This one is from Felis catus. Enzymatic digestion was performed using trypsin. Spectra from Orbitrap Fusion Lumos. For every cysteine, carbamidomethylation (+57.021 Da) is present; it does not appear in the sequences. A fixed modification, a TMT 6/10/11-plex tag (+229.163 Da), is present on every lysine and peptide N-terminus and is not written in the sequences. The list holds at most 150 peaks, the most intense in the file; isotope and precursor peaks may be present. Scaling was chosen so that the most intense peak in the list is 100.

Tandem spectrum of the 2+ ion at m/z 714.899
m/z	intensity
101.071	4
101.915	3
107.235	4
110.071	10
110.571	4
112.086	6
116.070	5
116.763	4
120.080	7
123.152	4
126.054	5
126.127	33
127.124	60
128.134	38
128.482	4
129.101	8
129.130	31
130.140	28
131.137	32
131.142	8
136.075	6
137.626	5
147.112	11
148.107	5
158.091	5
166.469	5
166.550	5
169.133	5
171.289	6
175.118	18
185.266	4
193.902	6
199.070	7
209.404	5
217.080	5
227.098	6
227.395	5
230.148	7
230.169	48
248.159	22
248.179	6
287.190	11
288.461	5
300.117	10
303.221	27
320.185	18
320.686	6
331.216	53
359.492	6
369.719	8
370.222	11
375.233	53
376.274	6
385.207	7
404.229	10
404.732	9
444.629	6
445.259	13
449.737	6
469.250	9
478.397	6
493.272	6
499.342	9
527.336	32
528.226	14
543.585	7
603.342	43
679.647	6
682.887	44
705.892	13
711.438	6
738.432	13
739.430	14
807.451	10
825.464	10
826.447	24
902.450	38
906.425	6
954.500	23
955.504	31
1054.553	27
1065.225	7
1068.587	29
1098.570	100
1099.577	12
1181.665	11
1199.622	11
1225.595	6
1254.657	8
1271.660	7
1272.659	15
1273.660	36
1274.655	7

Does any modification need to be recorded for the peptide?
Nope.

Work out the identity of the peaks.
y1 +R at 175.118, y3 +IS at 375.233, y5 +ID at 603.342, y8 +PSD at 902.450, y10 +PV at 1098.570, b1 +T at 331.216, b3 +PV at 527.336, b6 +PSD at 826.447, b8 +ID at 1054.553, y1-NH3 at 158.091, a1 at 303.221, a3 at 499.342, p-H2O++ at 705.892, internal PSD at 300.117, internal PSDID at 528.226, immonium R-NH3 at 112.086, intact tag at 230.169, tag reporter at 126.127, tag reporter at 127.124, tag reporter at 128.134, tag reporter at 129.130, tag reporter at 130.140, tag reporter at 131.137, tag reporter at 131.142, y10 13C at 1099.577

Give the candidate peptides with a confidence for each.
TPVPSDIDISR
Est. probability: 99%
Next best: none in contention

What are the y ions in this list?
y1, y3, y5, y8 and y10.

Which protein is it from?
C-1-tetrahydrofolate synthase, cytoplasmic (MTHFD1, A0ABI8A560), residues 314 to 324.

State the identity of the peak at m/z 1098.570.
m/z 1098.570 = y10; the last 10 residues (PVPSDIDISR), charge 1+.